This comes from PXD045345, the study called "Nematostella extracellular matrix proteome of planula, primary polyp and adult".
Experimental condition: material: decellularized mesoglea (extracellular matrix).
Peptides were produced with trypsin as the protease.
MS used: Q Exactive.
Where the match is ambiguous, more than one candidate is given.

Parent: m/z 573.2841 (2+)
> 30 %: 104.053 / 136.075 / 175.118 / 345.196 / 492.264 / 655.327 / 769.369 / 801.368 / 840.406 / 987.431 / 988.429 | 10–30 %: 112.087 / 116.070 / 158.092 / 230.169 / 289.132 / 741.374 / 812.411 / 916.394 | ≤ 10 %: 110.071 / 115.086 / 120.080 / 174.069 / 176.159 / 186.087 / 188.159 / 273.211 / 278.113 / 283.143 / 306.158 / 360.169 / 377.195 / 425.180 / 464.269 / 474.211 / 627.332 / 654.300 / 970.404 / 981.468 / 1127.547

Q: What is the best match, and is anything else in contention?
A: (tmt)-DFYNAMR
Assignment confidence: 0.99
Not ruled out: n/a

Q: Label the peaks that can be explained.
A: 175.118 [y1], 769.369 [b4], 801.368 [y6], 840.406 [b5], 492.264 [b2], 655.327 [b3], 345.196 [b1], 104.053 [imm(M)], 136.075 [imm(Y)], 158.092 [y1-NH3], 230.169 [whole tag], 289.132 [y2-NH3], 812.411 [a5], 112.087 [imm(R-NH3)], 741.374 [a4], 464.269 [a2], 474.211 [y4-NH3], 627.332 [a3], 120.080 [imm(F)], 654.300 [y5], 377.195 [y3], 360.169 [y3-NH3], 306.158 [y2], 186.087 [int(NA)], 278.113 [int(YN)], 425.180 [int(FYN)]

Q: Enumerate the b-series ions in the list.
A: b1, b2, b3, b4 and b5.